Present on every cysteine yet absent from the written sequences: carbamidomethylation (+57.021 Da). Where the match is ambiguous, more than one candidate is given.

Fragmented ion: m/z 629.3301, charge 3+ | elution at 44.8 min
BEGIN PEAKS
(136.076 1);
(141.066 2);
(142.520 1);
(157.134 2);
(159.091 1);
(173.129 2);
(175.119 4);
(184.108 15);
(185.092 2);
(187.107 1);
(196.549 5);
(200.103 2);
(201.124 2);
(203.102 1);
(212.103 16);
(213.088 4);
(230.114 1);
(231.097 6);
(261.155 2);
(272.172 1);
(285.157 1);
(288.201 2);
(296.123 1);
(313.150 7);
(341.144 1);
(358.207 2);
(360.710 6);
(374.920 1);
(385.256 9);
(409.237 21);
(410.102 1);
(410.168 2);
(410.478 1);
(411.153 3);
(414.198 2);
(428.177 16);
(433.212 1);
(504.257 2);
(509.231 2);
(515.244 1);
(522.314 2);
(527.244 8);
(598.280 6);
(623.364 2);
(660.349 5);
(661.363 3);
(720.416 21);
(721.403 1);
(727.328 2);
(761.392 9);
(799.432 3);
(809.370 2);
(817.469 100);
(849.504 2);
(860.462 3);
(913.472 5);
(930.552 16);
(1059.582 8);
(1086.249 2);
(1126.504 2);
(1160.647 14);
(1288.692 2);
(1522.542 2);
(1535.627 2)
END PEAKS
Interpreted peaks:
m/z 817.469: y7
m/z 720.416: y6
m/z 409.237: y7 2+
m/z 212.103: b2
m/z 428.177: b4
m/z 930.552: y8
m/z 184.108: a2
m/z 1160.647: y10
m/z 385.256: y3
m/z 527.244: b5
m/z 1059.582: y9
m/z 313.150: b3
m/z 360.710: y6 2+
m/z 231.097: int. TE
m/z 598.280: b6
m/z 213.088: int. TE-H2O
m/z 175.119: y1
m/z 411.153: b4-NH3
m/z 1288.692: y11
m/z 809.370: b8-H2O
m/z 623.364: y5
m/z 288.201: y2
m/z 200.103: int. AQ
m/z 410.168: b4-H2O
m/z 509.231: b5-H2O
m/z 522.314: y4
m/z 141.066: b1
m/z 414.198: int. DVAQ
m/z 285.157: a3
m/z 203.102: int. TE-CO
m/z 230.114: int. QT
m/z 296.123: b3-NH3
Top hit: (+26.02)-NATDVAQTELPPTHPIR
Conf.: 90%
Mass error: -0.5 ppm | Order not fixed by the main ion series: none

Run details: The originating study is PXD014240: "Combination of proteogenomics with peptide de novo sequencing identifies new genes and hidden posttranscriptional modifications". The sample derives from Sordaria macrospora. Sample conditions: strain: R19027 (wild type); genotype: wild type; genome: PRJNA391581; material: mycelium; time: 7 days; medium: BMM liquid medium; method: trypsin digestion, pH 8. The proteins were cleaved with trypsin.